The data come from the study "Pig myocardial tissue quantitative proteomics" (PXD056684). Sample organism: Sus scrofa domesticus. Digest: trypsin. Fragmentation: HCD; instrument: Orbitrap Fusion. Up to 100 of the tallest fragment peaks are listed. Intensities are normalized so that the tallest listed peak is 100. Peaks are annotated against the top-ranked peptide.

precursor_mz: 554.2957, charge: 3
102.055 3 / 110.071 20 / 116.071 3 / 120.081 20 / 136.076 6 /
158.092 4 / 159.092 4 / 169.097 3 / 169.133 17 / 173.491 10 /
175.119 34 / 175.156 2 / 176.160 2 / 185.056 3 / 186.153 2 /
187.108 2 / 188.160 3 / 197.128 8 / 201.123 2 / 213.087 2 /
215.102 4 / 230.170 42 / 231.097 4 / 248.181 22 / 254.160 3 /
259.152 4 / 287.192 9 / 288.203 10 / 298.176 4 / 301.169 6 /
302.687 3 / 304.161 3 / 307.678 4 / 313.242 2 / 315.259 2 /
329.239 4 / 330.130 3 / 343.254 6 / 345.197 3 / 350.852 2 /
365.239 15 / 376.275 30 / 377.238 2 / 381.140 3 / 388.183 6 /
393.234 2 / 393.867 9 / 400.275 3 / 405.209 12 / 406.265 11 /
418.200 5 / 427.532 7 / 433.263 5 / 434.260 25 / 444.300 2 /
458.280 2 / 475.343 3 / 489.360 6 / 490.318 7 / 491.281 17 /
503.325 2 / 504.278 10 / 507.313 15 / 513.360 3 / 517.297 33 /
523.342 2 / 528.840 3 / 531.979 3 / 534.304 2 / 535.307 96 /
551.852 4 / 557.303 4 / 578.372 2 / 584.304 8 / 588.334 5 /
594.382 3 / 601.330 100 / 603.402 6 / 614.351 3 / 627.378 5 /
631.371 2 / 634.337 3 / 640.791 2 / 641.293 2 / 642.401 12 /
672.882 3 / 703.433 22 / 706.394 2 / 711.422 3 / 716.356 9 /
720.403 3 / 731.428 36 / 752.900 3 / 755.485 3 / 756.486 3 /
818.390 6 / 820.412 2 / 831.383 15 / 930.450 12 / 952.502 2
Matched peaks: 175.119 -> y1 +R; 304.161 -> y2 +E; 405.209 -> y3 +T; 504.278 -> y4 +V; 601.330 -> y5 +P; 301.169 -> y5^2+; 716.356 -> y6 +D; 831.383 -> y7 +D; 930.450 -> y8 +V; 287.192 -> b1 +[TMT6plex]-G; 434.260 -> b2 +F; 535.307 -> b3 +T; 731.428 -> b5 +PV; 158.092 -> y1-NH3; 388.183 -> y3-NH3; 584.304 -> y5-NH3; 517.297 -> b3-H2O; 614.351 -> b4-H2O; 406.265 -> a2; 507.313 -> a3; 703.433 -> a5; 169.133 -> int PV-CO; 187.108 -> int VD-CO; 197.128 -> int PV; 201.123 -> int VT; 213.087 -> int DP; 215.102 -> int VD; 231.097 -> int TE; 298.176 -> int TPV; 330.130 -> int VDD; 102.055 -> immonium E; 120.081 -> immonium F; 230.170 -> tag ion
Putative peptide: [TMT6plex]-GFTPVVDDPVTER - 99%
Modified residues: a TMT 6/10/11-plex tag on the N-terminus; Elemental formula: C71[13C]4H118N17[15N]O24; Theoretical neutral mass: 1659.8671 Da; Intensity explained: 63%; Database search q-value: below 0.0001; Observed mass: 1659.865 Da; Order not shown by the fragments: P4-V5